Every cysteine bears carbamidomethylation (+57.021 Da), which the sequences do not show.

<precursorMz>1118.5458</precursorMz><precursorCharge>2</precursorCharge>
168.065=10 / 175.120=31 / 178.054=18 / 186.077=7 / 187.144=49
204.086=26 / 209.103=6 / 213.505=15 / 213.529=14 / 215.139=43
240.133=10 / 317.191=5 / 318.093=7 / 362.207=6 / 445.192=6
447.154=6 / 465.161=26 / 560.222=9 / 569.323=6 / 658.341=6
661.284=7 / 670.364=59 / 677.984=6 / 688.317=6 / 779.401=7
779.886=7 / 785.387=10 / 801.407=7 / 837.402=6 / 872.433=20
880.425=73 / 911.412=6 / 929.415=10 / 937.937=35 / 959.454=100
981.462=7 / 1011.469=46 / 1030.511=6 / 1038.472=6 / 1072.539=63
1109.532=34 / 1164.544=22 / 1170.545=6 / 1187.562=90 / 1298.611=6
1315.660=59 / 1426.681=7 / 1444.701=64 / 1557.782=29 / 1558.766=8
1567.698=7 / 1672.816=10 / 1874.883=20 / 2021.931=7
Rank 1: TLFN(deam)SDIEKDISSDTSGHLR
Estimated probability: 0.99
Modifications: deamidation on N4
Chemical formula: C94H150N26O37
Calculated mass: 2235.0655 Da
Mass error: +5.2 ppm
Share of listed intensity explained: 82%
Bonds covered: 15 of 19
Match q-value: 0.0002
From protein: Annexin (DPMN_098065, A0A9D4R6A9)
Taxon: Dreissena polymorpha
Neutral mass: 2235.077 Da
Order not fixed by the main ion series: T1-L2, S16-L19
Fragment assignments: y1 (175.12), a2 (187.14), b2 (215.14), int(N(deam)SD) (318.09), b3 (362.21), int(SDIE) (445.19), int(FN(deam)SD) (465.16), y5 (569.32), y12++ (658.34), b6-H2O (661.28), y6 (670.36), y14++ (779.40), y7 (785.39), y8 (872.43), y16++ (880.43), y17-NH3++ (929.42), y17++ (937.94), y9 (959.45), y18++ (1011.47), y10 (1072.54), p-H2O++ (1109.53), b10 (1164.54), y11-NH3 (1170.55), y11 (1187.56), y12 (1315.66), y13-H2O (1426.68), y13 (1444.70), y14 (1557.78), y15 (1672.82), y17 (1874.88), y18 (2021.93)

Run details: Source organism: Dreissena polymorpha. Digestion protease: trypsin. These spectra were measured on Q Exactive HF.